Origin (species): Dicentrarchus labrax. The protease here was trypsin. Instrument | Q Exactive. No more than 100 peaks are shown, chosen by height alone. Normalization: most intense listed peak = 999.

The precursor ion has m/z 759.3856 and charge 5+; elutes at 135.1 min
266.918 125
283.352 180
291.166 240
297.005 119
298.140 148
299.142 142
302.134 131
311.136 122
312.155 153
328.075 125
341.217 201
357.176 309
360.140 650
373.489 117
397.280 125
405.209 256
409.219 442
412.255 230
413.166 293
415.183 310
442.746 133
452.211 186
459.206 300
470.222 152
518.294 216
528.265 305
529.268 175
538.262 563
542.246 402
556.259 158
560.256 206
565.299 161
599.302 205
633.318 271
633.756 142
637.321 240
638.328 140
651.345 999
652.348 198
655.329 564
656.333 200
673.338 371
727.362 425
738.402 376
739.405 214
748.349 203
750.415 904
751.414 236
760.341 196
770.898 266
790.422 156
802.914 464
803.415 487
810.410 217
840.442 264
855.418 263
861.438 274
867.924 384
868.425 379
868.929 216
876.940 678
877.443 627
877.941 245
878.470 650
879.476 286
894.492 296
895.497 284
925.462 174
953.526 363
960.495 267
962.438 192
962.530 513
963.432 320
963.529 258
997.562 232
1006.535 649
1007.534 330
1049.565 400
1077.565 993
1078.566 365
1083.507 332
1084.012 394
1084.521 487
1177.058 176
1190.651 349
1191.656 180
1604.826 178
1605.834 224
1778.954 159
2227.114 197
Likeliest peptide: ELSGTIKEILGTAQSVGC[Carbamidomethyl]TIDGRPPHDVIDDINSGK
Probability: 0.90
Modified residues: carbamidomethylation on C18
Elemental formula: C160H266N46O58S
Error: -2.2 ppm
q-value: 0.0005
Organism: Dicentrarchus labrax
Order not fixed by the main ion series: E1-V16, G17-I20, G22-P24, P25-H26, S34-K36
Fragment ions: [(291.17, "y3 +SGK"), (405.21, "y4 +N"), (518.29, "y5 +I"), (633.32, "y6 +D"), (748.35, "y7 +D"), (861.44, "y8 +I"), (960.50, "y9 +V"), (538.26, "y10 2+ +D"), (655.33, "y12 2+ +PH"), (810.41, "y15 2+ +GRP"), (867.92, "y16 2+ +D"), (1083.51, "y20 2+"), (312.16, "b3-H2O"), (470.22, "b5-H2O"), (840.44, "b8-H2O"), (953.53, "b9-H2O"), (868.43, "y16 2+ M+1"), (868.93, "y16 2+ M+2"), (1084.01, "y20 2+ M+1"), (1084.52, "y20 2+ M+2")]
Likely interfering peptide: TEEVTIPSTELAQQVIEYAR/3 at m/z 759.72, with b3 360.14, y3 409.22, b4 459.21, b5 560.26, y5 651.35, b6 673.34, y6 750.42, y7 878.47, y8 1006.54, y9 1077.57, y10 1190.65, y14 1604.83